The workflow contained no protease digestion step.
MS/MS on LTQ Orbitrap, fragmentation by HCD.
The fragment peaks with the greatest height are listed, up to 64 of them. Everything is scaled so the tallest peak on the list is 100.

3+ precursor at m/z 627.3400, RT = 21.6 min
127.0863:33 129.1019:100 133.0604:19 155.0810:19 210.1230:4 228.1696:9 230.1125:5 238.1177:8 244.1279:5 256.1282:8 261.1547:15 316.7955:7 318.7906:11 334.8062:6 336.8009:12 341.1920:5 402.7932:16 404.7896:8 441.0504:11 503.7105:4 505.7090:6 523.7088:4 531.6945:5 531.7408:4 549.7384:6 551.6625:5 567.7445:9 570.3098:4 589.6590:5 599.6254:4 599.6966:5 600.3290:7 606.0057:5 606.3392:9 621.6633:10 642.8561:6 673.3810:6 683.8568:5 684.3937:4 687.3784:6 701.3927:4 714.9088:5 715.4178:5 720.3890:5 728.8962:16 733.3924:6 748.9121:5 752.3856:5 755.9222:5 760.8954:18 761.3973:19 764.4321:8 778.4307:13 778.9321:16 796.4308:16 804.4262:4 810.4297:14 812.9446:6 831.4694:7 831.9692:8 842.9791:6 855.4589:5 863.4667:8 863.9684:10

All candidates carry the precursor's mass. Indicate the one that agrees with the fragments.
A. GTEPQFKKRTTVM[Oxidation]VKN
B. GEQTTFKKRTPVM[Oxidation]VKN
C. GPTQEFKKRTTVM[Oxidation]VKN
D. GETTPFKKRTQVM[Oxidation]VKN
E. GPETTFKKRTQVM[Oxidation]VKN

Answer C: GPTQEFKKRTTVM[Oxidation]VKN. Count the b and y ions that match: 7 for A, 7 for B, 11 for C, 7 for D and 9 for E.

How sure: 0.99
What each peak is:
mz,ion
127.0863,a2+
133.0604,y1+
761.3973,b13++ M+1
155.0810,b2+
760.8954,b13++
261.1547,y2+
810.4297,b14++
621.6633,p-NH3+++
863.9684,y14++ M+1
606.3392,p-CH4SO+++ M+1
863.4667,y14++
238.1177,b3-H2O+
831.9692,y14-CH4SO++ M+1
256.1282,b3+
831.4694,y14-CH4SO++
687.3784,b12++
812.9446,y13++
244.1279,y2-NH3+
752.3856,b13-NH3++
748.9121,y12++
606.0057,p-CH4SO+++
684.3937,y11++
804.4262,y13-NH3++